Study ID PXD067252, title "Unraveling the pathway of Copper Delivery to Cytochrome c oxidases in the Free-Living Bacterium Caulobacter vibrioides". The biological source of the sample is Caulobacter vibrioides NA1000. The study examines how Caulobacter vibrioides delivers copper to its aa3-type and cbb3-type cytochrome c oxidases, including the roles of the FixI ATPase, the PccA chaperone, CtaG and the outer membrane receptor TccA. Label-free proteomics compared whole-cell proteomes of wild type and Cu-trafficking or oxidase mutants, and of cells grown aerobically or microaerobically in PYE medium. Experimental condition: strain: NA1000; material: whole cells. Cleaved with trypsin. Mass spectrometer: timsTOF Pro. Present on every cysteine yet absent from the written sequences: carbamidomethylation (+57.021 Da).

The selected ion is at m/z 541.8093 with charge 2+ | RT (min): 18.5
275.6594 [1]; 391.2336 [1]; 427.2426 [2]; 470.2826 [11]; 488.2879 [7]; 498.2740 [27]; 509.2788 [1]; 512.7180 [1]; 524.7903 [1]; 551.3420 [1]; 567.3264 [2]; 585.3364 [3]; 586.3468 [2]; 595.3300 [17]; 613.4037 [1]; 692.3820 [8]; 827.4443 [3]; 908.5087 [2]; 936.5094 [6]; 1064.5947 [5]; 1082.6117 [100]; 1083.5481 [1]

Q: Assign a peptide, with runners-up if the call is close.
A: VRGNAPPPFK
How sure: 99%

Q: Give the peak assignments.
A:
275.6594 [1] ?; 391.2336 [1] y3; 427.2426 [2] b4; 470.2826 [11] a5; 488.2879 [7] y4; 498.2740 [27] b5; 509.2788 [1] ?; 512.7180 [1] ?; 524.7903 [1] ?; 551.3420 [1] ?; 567.3264 [2] ?; 585.3364 [3] y5; 586.3468 [2] ?; 595.3300 [17] b6; 613.4037 [1] ?; 692.3820 [8] b7; 827.4443 [3] y8; 908.5087 [2] a9; 936.5094 [6] b9; 1064.5947 [5] ?; 1082.6117 [100] precursor; 1083.5481 [1] ?

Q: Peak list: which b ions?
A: b4, b5, b6, b7 and b9.